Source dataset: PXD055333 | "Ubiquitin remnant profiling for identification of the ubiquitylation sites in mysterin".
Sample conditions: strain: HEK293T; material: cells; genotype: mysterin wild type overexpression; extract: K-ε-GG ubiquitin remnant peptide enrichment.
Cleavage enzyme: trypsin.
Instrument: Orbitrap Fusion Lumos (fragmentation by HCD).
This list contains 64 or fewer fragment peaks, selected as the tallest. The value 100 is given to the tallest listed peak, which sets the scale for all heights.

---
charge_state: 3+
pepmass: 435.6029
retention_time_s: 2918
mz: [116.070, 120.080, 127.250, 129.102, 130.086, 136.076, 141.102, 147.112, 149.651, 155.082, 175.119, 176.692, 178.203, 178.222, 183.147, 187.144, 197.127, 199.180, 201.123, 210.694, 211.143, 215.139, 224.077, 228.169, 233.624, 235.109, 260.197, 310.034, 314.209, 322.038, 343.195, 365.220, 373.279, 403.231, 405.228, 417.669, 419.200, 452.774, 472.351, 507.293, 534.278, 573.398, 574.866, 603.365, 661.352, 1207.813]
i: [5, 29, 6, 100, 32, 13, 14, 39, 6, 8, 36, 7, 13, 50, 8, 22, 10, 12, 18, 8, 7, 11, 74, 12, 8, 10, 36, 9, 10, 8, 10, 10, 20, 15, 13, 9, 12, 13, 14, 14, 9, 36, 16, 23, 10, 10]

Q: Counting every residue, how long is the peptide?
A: Its length is 10 residues.

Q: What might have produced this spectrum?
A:
  VKDFK[+114.0429]TVIIK [high]

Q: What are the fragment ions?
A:
F immonium: 120.080
y1-H2O: 129.102
y1-NH3: 130.086
y1: 147.112
y3++: 187.144
b2-NH3: 211.143
b2: 228.169
y2: 260.197
internal TVI: 314.209
b3: 343.195
y3: 373.279
y4: 472.351
y5: 573.398
y9++: 603.365

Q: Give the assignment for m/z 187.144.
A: The signal at m/z 187.144 corresponds to y3++, namely the last 3 residues (IIK), charge 2+.

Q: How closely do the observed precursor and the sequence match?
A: That is an error of +0.4 ppm, since the calculated m/z is 435.6027.

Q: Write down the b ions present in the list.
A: b2 and b3.